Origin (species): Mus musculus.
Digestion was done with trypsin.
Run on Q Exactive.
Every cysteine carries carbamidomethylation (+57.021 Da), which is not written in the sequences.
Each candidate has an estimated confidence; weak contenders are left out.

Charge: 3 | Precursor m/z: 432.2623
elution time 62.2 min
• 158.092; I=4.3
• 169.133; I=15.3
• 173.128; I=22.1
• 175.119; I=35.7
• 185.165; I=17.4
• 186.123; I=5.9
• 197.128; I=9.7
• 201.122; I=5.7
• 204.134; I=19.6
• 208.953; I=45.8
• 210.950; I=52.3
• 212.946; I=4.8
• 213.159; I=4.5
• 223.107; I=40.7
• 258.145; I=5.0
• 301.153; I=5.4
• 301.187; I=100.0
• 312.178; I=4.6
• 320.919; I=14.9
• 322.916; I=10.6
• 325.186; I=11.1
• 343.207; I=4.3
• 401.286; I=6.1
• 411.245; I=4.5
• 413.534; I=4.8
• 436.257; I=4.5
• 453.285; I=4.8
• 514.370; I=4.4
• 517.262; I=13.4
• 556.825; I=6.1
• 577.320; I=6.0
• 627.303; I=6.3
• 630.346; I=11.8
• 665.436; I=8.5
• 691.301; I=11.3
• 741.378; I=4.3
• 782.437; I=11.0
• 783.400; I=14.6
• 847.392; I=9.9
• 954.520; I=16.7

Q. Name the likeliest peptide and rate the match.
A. VLKPVQLTDPGK
Match confidence: 0.99

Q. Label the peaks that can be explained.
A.
* 185.165 = a2
* 186.123 = y2-H2O
* 204.134 = y2
* 213.159 = b2
* 301.187 = y3
* 325.186 = int(PVQ)
* 517.262 = y5
* 630.346 = y6
* 665.436 = b6
* 741.378 = y7-NH3
* 954.520 = y9

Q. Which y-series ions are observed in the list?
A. y2, y3, y5, y6 and y9.

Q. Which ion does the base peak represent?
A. The ion observed at m/z 301.187 is y3. It represents the last 3 residues (PGK), charge 1+.

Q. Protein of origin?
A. RNA 3'-terminal phosphate cyclase-like protein (Rcl1, Q9JJT0), residues 176 to 187.